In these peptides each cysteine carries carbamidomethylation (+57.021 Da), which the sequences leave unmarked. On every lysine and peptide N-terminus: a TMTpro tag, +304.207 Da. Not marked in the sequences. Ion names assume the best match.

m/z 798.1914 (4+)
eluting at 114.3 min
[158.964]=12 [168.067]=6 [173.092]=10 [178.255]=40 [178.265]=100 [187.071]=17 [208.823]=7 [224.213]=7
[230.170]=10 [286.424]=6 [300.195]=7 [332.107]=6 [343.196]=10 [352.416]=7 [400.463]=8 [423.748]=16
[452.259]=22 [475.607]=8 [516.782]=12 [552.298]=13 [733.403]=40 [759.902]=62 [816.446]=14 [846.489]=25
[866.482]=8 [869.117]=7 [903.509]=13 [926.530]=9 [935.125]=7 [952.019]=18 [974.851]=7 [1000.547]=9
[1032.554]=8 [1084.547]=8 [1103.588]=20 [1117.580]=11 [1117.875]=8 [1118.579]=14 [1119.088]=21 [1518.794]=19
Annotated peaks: 759.902 = y9^2 | 733.403 = b4 | 846.489 = b5 | 1103.588 = b8 | 1518.794 = y9 | 952.019 = y13^2 | 816.446 = y10^2 | 903.509 = b6 | 343.196 = internal-ATAV | 1032.554 = b7
Ranked matches:
1) EIADLGEALATAVIPQWQKDEQR, probability 90%
Elemental formula: C129[13C]14H231N33[15N]4O44; Matched intensity: 35%; Cleavages seen: 8 of 22; Protein's organism: Mus musculus; Residues the ladder does not order: E1-D4, L9-A10, T11-V13, P15-R23

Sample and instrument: Source organism: Mus musculus. Sample details: material: heart. Proteins were cut into peptides with trypsin. The peptide ions were fragmented by HCD; the mass spectrometer was Orbitrap Fusion Lumos.